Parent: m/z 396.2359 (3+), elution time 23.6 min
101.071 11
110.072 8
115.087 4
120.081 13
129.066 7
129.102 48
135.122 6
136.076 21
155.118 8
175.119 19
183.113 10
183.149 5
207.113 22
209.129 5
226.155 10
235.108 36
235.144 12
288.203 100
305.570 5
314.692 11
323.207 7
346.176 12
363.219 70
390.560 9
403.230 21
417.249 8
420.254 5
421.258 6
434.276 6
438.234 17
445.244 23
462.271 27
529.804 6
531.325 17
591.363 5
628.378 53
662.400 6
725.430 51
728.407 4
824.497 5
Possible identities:
1) KAYVPPKDLR	almost certain
Mods: none; Share of listed intensity explained: 77%; Bonds covered: 8 of 9; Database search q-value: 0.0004; Source protein: Collagen alpha-1(XII) chain (Col12a1, Q60847); Residues: 630-639; Species: Mus musculus; Precursor neutral mass: 1185.686 Da
Annotation:
175.119: y1
288.203: y2
403.230: y3
531.325: y4
628.378: y5
314.692: y5++
725.430: y6
363.219: y6++
824.497: y7
529.804: y9++
462.271: b4
183.113: b2-NH3
346.176: b3-NH3
445.244: b4-NH3
434.276: a4
390.560: parent-NH3+++
207.113: internal AY-CO
226.155: internal PK
235.108: internal AY
323.207: internal PPK
438.234: internal PPKD
136.076: imm. Y

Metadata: The sample was taken from Mus musculus. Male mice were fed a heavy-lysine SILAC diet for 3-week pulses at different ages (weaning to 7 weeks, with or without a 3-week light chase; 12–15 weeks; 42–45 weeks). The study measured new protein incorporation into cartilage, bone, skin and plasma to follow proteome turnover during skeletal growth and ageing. Digestion of the proteins employed trypsin. Fragmentation was carried out by HCD.